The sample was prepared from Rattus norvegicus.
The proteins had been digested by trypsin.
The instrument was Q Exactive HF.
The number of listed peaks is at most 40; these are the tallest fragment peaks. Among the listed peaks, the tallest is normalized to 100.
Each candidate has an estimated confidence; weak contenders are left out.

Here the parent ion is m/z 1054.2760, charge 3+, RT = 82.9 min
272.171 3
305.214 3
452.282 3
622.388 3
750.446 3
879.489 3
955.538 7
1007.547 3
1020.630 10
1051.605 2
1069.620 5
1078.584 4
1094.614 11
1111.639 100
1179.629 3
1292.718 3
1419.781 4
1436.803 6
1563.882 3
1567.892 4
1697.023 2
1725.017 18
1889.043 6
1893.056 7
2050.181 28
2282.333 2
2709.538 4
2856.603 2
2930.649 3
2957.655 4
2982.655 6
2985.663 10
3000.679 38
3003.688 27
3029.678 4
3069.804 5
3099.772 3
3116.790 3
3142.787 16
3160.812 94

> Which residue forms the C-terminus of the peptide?
That is arginine (R).

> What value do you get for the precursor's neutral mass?
Mass (neutral) 3159.806 Da, computed as (m/z − 1.00728) × 3.

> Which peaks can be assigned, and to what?
272.171 (y2) | 1111.639 (y9) | 1436.803 (y12) | 2282.333 (y17) | 2709.538 (y21) | 452.282 (b1) | 622.388 (b3) | 750.446 (b4) | 879.489 (b5) | 1007.547 (b6) | 1078.584 (b7) | 1179.629 (b8) | 1292.718 (b9) | 1725.017 (b10) | 2050.181 (b13) | 1094.614 (y9-NH3) | 1419.781 (y12-NH3) | 1697.023 (a10) | 3160.812 (p) | 305.214 (whole tag)

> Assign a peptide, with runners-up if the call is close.
1. (+304.21)-FGLQEQATLK(+304.21)PLDPVLC(+57.02)TLRPR (confidence 0.99)